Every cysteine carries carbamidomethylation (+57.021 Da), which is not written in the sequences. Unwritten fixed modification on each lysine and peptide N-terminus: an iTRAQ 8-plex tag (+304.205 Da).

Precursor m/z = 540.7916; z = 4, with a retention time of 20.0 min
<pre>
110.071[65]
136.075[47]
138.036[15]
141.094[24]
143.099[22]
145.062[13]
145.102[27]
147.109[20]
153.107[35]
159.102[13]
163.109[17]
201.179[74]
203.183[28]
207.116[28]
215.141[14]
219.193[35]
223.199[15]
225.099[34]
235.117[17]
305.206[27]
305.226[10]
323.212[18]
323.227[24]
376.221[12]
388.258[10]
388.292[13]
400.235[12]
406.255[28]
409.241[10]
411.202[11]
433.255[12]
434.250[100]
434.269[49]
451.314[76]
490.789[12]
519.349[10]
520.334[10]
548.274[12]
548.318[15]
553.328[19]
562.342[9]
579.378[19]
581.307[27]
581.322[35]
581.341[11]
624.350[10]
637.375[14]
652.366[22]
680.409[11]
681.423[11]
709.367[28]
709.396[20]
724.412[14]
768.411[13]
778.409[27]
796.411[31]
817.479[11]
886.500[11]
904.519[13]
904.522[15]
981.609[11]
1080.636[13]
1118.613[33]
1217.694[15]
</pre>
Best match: EFAGSFVN[+0.9840]VSHTQK (0.90)
Chemical formula: C83[13C]14H150N24[15N]2O29; Error: -4.6 ppm; Intensity explained: 38%; Bonds covered: 11 of 13
Fragment ions:
immonium H	110.071
y4-H2O++	400.235
a1	406.255
y4++	409.241
b1	434.250
y1	451.314
a2	553.328
y2-NH3	562.342
y2	579.378
b2	581.322
b3	652.366
b4	709.396
b5-H2O	778.409
b5	796.411
y4	817.479
y5-H2O	886.500
y5	904.519
y7	1118.613
y8	1217.694

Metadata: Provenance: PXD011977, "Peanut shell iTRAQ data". Sample organism: Arachis hypogaea. Sample details: run type: fraction series; material: shell; extract: high-pH reversed-phase peptide fraction; itraq channels: mixed treatment conditions. Cleaved with trypsin. Recorded on TripleTOF 5600.